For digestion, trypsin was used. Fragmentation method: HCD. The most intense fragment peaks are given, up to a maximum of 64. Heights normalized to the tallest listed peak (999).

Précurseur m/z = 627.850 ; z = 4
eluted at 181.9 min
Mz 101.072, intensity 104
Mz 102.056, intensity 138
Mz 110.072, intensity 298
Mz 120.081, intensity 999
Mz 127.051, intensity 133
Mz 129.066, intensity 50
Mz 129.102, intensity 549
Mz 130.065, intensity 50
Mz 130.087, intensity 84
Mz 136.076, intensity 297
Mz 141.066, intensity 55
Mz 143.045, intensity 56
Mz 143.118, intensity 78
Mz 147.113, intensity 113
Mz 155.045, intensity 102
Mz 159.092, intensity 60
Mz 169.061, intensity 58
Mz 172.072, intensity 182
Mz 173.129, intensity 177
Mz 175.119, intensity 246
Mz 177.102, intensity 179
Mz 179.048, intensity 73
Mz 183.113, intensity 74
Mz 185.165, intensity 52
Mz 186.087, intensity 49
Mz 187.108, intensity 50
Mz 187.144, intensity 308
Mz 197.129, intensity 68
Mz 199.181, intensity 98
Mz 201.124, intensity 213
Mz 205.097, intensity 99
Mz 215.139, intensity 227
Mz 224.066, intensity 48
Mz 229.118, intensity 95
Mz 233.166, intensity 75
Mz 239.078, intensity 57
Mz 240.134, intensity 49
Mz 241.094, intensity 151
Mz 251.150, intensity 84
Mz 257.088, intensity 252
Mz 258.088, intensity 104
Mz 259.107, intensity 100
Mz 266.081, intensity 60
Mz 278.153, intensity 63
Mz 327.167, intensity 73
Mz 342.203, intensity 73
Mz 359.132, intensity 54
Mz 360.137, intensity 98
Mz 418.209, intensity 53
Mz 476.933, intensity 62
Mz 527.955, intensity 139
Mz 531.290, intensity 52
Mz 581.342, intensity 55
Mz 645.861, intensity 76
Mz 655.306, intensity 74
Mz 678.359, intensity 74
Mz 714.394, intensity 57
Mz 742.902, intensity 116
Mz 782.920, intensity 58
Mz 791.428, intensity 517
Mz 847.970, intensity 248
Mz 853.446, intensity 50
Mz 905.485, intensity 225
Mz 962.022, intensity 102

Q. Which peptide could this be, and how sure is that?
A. GNSLTLIDLPGHESLRLQFLER (fairly high, 90%)

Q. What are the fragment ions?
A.
| m/z | ion |
|---|---|
| 101.072 | Imm-Q |
| 102.056 | Imm-E |
| 110.072 | Imm-H |
| 120.081 | Imm-F |
| 155.045 | b2-NH3 |
| 172.072 | b2 |
| 173.129 | SL-CO internal |
| 175.119 | y1 |
| 183.113 | SL-H2O internal |
| 187.144 | LT-CO internal |
| 197.129 | LT-H2O internal |
| 201.124 | SL internal |
| 215.139 | LT internal |
| 229.118 | ID internal |
| 241.094 | b3-H2O |
| 259.107 | b3 |
| 342.203 | LID internal |
| 527.955 | y13^3 |
| 581.342 | y9^2 |
| 645.861 | y10^2 |
| 714.394 | y11^2 |
| 742.902 | y12^2 |
| 782.920 | y13-NH3^2 |
| 791.428 | y13^2 |
| 847.970 | y14^2 |
| 905.485 | y15^2 |
| 962.022 | y16^2 |

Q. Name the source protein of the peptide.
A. Signal recognition particle receptor subunit beta (SRPRB, Q9Y5M8), residues 110 to 131.

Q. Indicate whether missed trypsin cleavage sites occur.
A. 1: after R16.

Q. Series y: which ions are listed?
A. y1, y9, y10, y11, y12, y13, y14, y15 and y16.

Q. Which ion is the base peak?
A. For m/z 120.081, the assignment is Imm-F: the immonium ion of phenylalanine.